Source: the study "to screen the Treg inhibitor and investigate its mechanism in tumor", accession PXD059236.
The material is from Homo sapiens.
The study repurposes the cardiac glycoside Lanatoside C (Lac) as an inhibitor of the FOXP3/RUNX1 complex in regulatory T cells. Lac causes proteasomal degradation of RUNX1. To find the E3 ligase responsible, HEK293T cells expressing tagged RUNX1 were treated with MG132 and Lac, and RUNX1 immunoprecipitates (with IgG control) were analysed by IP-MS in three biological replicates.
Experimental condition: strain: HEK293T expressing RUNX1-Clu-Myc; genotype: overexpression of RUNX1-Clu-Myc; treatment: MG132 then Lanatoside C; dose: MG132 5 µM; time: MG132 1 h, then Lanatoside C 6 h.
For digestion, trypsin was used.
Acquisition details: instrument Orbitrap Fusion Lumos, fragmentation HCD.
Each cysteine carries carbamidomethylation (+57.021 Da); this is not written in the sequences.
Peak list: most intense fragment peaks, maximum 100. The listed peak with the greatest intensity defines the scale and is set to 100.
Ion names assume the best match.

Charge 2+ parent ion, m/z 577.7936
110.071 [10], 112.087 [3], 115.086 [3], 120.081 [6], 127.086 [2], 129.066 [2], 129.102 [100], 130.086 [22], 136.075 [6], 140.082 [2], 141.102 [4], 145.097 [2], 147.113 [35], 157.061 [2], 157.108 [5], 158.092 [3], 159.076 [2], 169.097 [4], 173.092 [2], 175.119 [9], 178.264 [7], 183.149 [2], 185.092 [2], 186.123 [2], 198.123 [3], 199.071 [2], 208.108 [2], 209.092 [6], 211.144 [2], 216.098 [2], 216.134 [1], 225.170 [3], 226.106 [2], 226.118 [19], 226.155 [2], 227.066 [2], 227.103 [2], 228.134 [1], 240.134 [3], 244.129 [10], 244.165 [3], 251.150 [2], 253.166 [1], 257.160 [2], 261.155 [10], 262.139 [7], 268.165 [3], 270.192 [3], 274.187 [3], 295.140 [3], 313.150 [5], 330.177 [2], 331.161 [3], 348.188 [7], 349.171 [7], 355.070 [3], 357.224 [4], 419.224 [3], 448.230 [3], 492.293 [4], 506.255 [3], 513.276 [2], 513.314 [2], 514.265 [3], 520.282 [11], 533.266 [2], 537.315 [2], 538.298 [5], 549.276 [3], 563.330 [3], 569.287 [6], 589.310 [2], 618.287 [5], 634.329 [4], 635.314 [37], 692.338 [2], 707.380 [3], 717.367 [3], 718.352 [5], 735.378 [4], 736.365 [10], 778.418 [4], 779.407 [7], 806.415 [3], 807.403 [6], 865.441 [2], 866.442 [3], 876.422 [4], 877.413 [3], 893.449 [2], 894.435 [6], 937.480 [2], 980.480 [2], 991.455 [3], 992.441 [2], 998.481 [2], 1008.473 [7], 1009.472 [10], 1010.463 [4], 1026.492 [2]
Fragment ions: 147.113 y1 +K | 262.139 y2 +D | 349.171 y3 +S | 1026.492 y9 | 244.129 b2 +KD | 331.161 b3 +S | 330.177 b6²⁺ +RTA | 806.415 b7 +F | 893.449 b8 +S | 1008.473 b9 +D | 129.102 y1-H2O | 130.086 y1-NH3 | 807.403 y7-NH3 | 894.435 y8-NH3 | 226.118 b2-H2O | 227.103 b2-NH3 | 313.150 b3-H2O | 876.422 b8-NH3 | 991.455 b9-NH3 | 216.134 a2 | 778.418 a7 | 980.480 a9 | 112.087 Imm-R-NH3 | 120.081 Imm-F
Possible sequences:
1. KDSRTAFSDK, 99%
PTMs: none
Molecular formula: C48H79N15O18
Precursor error: -0.1 ppm
Bonds covered: 7 of 9
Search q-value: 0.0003
Neutral mass: 1153.573 Da
Residues whose order the peaks leave open: R4-A6